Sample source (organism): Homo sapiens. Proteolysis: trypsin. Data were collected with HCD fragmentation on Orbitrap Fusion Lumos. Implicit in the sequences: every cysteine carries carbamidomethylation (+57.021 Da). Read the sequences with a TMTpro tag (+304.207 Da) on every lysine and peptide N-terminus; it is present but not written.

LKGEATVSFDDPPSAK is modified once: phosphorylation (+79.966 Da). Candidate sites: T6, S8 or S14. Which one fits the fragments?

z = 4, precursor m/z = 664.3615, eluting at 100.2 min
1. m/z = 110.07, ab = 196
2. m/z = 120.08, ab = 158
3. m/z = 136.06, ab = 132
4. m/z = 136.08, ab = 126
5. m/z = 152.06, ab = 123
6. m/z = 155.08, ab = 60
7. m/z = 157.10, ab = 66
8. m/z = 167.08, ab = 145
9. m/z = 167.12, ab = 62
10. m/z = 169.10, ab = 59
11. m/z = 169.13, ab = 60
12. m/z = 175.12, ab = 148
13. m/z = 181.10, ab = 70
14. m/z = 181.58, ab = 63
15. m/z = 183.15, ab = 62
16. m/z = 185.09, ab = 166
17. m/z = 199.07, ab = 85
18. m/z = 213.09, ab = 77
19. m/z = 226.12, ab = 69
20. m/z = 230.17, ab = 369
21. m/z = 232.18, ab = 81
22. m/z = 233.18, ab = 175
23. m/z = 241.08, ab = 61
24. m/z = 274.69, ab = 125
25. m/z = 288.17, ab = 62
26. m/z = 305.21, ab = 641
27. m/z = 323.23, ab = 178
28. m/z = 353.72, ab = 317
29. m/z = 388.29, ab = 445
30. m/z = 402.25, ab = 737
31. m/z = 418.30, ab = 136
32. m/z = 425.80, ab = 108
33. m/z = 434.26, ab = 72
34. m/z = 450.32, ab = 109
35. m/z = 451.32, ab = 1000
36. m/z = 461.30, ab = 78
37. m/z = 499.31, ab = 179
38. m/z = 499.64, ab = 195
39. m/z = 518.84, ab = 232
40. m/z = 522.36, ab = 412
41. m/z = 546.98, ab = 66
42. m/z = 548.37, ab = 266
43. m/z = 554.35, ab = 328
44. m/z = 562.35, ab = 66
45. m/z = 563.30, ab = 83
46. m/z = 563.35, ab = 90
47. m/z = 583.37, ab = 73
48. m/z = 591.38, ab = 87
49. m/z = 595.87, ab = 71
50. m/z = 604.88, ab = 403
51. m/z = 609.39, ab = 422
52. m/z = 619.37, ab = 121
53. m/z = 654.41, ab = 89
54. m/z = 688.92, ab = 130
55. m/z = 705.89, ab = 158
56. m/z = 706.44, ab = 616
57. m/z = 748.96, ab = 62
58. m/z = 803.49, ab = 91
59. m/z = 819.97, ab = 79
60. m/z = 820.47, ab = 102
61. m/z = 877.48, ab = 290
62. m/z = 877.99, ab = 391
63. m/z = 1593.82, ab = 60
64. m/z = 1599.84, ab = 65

The evidence from b6^2 at 604.88 and b7^2 at 654.41 fits S8 and not T6. With the modification on S8 there is a fit to y5^2 at 402.25, y3 at 609.39 and y4 at 706.44; with it on S14 there is not. The site is S8: LKGEATVS(+79.97)FDDPPSAK.

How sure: probable
Runners-up: LKGEAT(+79.97)VSFDDPPSAK (outside chance)
Fragment annotation under the best match: Imm-F = 120.08, int. PS-CO = 157.10, int. PS-H2O = 167.08, int. PS = 185.09, int. DP = 213.09, whole tag = 305.21, y4^2 = 353.72, y5^2 = 402.25, b1 = 418.30, b2^2 = 425.80, y1 = 451.32, b4^2 = 518.84, y2 = 522.36, b5^2 = 554.35, y3-H2O = 591.38, b6-H2O^2 = 595.87, b6^2 = 604.88, y3 = 609.39, int. KGE = 619.37, b7^2 = 654.41, b8-H3PO4^2 = 688.92, y4 = 706.44, y5 = 803.49, b10-H3PO4^2 = 819.97, b10-H3PO4^2 M+1 = 820.47, b11-H3PO4^2 = 877.48, b11-H3PO4^2 M+1 = 877.99